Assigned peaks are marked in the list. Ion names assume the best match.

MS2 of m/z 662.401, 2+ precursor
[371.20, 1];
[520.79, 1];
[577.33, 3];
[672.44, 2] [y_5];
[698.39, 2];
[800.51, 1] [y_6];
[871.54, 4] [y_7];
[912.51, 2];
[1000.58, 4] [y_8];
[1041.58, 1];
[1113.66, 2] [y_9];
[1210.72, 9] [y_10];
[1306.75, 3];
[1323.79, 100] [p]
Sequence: LPLEAQGK[hydroxyisobutyryl]LIR (probable)
Molecular formula: C60H106N16O17; Bonds covered: 6 of 10; Stretches of unproven order: G7-R11

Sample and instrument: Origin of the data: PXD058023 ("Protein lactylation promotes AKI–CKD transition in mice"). The sample comes from Mus musculus. Sample conditions: material: kidney. Digestion protease: trypsin. Mass spectrometer used: timsTOF Pro. Fragments with a clear isotope pattern were recalculated as singly charged ions.